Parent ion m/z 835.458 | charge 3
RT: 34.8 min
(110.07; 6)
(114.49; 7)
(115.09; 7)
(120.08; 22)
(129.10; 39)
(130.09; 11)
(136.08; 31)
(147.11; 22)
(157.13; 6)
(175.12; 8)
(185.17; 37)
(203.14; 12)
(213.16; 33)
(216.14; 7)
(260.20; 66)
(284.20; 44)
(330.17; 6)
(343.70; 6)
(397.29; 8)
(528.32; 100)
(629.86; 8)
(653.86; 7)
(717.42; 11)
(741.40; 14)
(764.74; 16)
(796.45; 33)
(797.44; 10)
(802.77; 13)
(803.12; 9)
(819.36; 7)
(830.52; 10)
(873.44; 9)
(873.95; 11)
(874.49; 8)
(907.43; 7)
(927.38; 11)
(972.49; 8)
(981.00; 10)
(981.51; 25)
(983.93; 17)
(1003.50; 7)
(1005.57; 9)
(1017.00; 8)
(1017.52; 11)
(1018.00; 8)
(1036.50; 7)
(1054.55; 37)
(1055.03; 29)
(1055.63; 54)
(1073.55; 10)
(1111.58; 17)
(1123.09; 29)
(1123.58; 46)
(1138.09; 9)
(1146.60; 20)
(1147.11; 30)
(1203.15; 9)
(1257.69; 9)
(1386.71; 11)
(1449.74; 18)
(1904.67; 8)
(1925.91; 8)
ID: VLALFSKDMLESDPQISRVDIK (very high, 99%)
Mods: none
Intensity explained: 65%
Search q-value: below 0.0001
Protein: Disulfide reductase (C3Y92_00565, A0A4P6HJ47)
Protein positions: 561-582
Neutral mass: 2503.352 Da
Order taken from the database: S6-K7, D8-M9, S12-D13, P14-Q15, S17-D20
Peaks accounted for: 528.32 is y9++; 260.20 is y2; 1055.63 is y9; 1123.58 is b20++ 13C; 284.20 is b3; 129.10 is y1-H2O; 185.17 is a2; 1054.55 is y18++; 213.16 is b2; 1123.09 is b20++; 120.08 is F immonium; 147.11 is y1; 1146.60 is y20++; 1449.74 is b13; 764.74 is y20+++; 741.40 is y13-H2O++; 717.42 is y6; 130.09 is y1-NH3; 1386.71 is y12; 873.95 is y15++ 13C; 981.00 is y17++; 830.52 is y7; 1005.57 is b9; 1138.09 is y20-NH3++; 873.44 is y15++; 1203.15 is y21++; 1257.69 is y11; 397.29 is b4; 972.49 is y17-NH3++; 330.17 is int LES

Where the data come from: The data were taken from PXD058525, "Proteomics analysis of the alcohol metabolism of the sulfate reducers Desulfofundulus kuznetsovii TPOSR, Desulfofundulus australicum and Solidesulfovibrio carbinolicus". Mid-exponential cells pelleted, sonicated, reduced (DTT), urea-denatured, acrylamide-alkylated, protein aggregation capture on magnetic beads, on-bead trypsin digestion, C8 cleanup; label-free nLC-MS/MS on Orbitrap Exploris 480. Conditions of this sample: material: cells; genotype: wild type; treatment: electron donor: methanol; dose: 20 mM; medium: sulfate basal medium with cobalt and vitamin B12; time: mid-exponential phase. Enzyme: trypsin. Instrument and fragmentation method: Orbitrap Exploris 480, HCD.